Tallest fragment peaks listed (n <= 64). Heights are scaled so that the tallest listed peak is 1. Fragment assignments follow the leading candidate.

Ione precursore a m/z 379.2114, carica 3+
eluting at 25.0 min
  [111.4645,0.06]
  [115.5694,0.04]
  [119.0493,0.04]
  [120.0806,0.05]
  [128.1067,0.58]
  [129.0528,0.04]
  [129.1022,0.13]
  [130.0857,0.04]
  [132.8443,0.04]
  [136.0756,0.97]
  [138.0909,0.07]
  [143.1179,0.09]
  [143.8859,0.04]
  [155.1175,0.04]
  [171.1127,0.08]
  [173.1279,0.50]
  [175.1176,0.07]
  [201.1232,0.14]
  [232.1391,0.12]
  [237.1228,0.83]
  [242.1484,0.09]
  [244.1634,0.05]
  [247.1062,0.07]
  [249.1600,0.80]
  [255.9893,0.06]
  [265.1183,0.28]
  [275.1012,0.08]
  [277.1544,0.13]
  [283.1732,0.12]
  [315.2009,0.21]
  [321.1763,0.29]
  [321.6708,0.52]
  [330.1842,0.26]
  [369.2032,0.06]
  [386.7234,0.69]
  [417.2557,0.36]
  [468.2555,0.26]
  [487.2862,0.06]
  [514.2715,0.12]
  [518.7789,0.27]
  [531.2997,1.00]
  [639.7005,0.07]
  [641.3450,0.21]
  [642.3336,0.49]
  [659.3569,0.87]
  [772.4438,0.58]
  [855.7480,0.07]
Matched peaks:
136.0756 → immonium Y
173.1279 → a2+
175.1176 → y1+
201.1232 → b2+
232.1391 → y2+
237.1228 → int TY-CO
242.1484 → int LQ
247.1062 → int TY-H2O
249.1600 → int YL-CO
265.1183 → int TY
277.1544 → int YL
321.6708 → y6-NH3++
330.1842 → y6++
386.7234 → y7++
417.2557 → y4+
468.2555 → y8++
514.2715 → y5-NH3+
518.7789 → y9++
531.2997 → y5+
642.3336 → y6-NH3+
659.3569 → y6+
772.4438 → y7+
Top candidate: VTYLQNGKGR 99%
Calculated mass: 1134.6146 Da; Backbone bonds with an ion: 8 of 9; Taxon: Homo sapiens

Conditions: Derived from Homo sapiens. Proteolysis was carried out with trypsin. Spectra were acquired by HCD fragmentation.